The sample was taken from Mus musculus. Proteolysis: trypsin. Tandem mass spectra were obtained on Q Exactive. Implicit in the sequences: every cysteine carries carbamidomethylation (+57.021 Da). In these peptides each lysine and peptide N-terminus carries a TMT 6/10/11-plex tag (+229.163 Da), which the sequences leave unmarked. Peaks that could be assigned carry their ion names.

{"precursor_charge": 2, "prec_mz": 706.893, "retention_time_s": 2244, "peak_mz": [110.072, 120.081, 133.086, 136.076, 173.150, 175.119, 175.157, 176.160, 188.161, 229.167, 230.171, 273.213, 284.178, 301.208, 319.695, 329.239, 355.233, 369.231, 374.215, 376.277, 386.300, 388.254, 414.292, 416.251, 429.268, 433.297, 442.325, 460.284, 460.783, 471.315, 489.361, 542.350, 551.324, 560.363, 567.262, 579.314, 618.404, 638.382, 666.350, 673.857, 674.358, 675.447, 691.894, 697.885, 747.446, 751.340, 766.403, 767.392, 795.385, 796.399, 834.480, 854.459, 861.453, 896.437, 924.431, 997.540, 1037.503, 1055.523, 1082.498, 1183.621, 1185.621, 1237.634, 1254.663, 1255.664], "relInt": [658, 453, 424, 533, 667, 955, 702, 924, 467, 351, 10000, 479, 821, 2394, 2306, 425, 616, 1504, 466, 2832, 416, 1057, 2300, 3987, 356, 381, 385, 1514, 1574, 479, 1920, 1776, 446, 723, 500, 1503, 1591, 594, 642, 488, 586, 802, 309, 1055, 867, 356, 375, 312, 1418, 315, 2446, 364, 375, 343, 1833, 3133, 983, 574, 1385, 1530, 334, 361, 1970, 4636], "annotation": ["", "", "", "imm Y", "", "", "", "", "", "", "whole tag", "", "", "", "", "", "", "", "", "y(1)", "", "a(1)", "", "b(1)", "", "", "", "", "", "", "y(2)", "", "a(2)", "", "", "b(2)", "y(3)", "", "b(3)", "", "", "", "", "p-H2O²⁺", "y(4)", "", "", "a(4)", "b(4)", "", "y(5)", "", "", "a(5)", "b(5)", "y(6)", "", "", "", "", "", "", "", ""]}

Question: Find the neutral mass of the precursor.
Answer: (m/z − 1.00728) × 2 = 1411.771 Da.

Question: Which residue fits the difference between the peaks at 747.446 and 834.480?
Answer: The difference is 87.034, which corresponds to serine (S), residue mass 87.032.

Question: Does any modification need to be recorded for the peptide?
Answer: None to report.

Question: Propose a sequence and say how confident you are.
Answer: WYSEELK
Probability correct: 99%

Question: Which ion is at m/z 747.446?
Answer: m/z 747.446 is assigned as y(4), that is, the last 4 residues (EELK), charge 1+.